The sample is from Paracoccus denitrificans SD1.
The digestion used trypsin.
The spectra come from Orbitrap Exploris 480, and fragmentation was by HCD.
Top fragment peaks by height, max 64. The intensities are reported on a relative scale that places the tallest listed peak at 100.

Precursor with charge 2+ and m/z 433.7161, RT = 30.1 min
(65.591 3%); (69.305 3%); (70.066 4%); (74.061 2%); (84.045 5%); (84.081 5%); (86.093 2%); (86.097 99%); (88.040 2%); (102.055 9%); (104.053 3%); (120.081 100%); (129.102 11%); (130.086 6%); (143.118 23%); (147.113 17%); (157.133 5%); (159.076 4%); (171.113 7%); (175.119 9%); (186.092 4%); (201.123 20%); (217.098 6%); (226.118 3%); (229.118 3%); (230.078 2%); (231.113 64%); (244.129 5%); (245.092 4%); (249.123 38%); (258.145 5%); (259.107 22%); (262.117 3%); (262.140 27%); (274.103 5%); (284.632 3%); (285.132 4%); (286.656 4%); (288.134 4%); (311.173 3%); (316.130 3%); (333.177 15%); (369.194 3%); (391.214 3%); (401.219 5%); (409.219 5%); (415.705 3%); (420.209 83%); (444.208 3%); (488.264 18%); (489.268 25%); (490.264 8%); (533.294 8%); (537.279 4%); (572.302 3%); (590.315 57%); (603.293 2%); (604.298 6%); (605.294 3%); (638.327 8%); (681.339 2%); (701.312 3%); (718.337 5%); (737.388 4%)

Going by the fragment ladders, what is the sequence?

With m/z 433.7161 and charge 2+, the precursor has a neutral mass of 865.418 Da.

y ladder from the C-terminus, baseline water + proton = 19.018:
y1 147.113: +128.095 = K
y2 262.140: +115.027 = D
y3 333.177: +71.037 = A
y4 420.209: +87.032 = S
y5 533.294: +113.085 = L/I
y6 590.315: +57.021 = G
y7 737.388: +147.073 = F
Taking the last y ion from MH+ leaves 129.04 = E

EFGLSADK, calculated mass 865.418 Da, is the peptide that was matched. Note that the steps do not separate L from I.

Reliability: confident
Peak assignments: 120.081 imm(F) | 86.097 imm(L/I) | 420.209 y4+ | 590.315 y6+ | 249.123 a2+ | 262.140 y2+ | 143.118 int. GL-CO | 259.107 b2-H2O+ | 201.123 int. LS | 147.113 y1+ | 333.177 y3+ | 129.102 y1-H2O+ | 102.055 a1+ | 533.294 y5+ | 171.113 int. GL | 130.086 y1-NH3+ | 84.045 imm(E-H2O) | 258.145 y5-H2O++ | 84.081 imm(K-NH3) | 244.129 y2-H2O+ | 274.103 int. SAD | 737.388 y7+ | 286.656 y6-H2O++ | 159.076 int. SA | 572.302 y6-H2O+ | 369.194 y7++ | 605.294 b6+ | 316.130 b3-H2O+ | 88.040 imm(D)